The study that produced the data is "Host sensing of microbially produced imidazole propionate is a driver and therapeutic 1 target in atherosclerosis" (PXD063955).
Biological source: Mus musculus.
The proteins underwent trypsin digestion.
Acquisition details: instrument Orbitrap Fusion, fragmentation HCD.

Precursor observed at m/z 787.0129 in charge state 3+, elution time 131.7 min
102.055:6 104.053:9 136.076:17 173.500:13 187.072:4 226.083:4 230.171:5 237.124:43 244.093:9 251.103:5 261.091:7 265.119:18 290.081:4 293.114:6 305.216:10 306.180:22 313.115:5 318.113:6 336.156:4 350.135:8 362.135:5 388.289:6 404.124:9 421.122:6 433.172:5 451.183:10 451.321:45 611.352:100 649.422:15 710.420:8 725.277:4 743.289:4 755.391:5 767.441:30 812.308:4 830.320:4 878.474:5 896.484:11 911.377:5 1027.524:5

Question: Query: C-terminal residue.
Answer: K (lysine).

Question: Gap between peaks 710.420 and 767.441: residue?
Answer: That is a gap of 57.021, so it matches glycine (G) (residue mass 57.021).

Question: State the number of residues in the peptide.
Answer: Number of residues: 17.

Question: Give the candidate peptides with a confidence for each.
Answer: TYADYESVNEC[Carbamidomethyl]MEGVC[Carbamidomethyl]K[TMTpro]
Certainty: firm, 99%

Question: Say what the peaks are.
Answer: E immonium 102.055; M immonium 104.053; Y immonium 136.076; AD internal 187.072; NE-H2O internal 226.083; a2 237.124; NE internal 244.093; ME internal 261.091; b2 265.119; EC[Carbamidomethyl] internal 290.081; YE internal 293.114; tag ion 305.216; y2 2+ 306.180; MEG internal 318.113; b3 336.156; YAD internal 350.135; NEC[Carbamidomethyl] internal 404.124; EC[Carbamidomethyl]M internal 421.122; b4-H2O 433.172; b4 451.183; y1 451.321; y2 611.352; y3 710.420; b6-H2O 725.277; b6 743.289; y4 767.441; b7-H2O 812.308; b7 830.320; y5-H2O 878.474; y5 896.484; b8-H2O 911.377; y6 1027.524